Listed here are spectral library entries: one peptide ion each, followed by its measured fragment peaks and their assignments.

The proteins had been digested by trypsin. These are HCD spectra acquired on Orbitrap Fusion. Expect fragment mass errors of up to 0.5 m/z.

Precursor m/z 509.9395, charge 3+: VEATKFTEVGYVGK
120.21	33	immonium F
129.10	73	y(1)-H2O
136.13	19	immonium Y
145.11	40	?
173.05	20	?
175.08	19	?
201.16	57	a(2)
204.15	26	y(2)
229.14	24	b(2)
230.15	17	?
263.12	17	?
272.18	59	a(3)
303.22	13	y(3)
306.71	18	?
320.14	13	?
355.26	7	?
364.31	30	?
371.27	45	?
407.17	66	?
408.17	12	?
437.93	48	?
466.38	38	y(4)
492.19	24	?
499.31	100	?
500.38	35	?
501.22	14	?
523.27	21	y(5)
564.33	12	y(10) 2+
587.31	23	?
612.40	58	?
613.34	17	?
614.93	8	y(11) 2+
622.32	13	y(6)
650.39	23	y(12) 2+
690.41	13	?
706.05	13	y(13)-H2O 2+
715.11	23	y(13) 2+
727.35	54	?
728.35	17	?
747.36	15	?
750.33	21	?
846.42	37	?
847.42	11	?
852.35	18	y(8)
853.38	7	y(8) iso1
863.48	10	?
874.39	10	?
906.36	6	b(8)
907.40	2	b(8) iso1
917.48	7	?
931.45	3	?
963.42	2	?
999.41	27	y(9)
1000.44	12	y(9) iso1
1062.57	1	b(10)
1063.53	1	b(10) iso1
1096.67	1	?
1108.52	1	?
1109.51	2	?
1126.57	2	?
1127.53	6	y(10)
1128.53	2	y(10) iso1
1149.01	1	?
1229.61	1	?
Estimated probability: 99%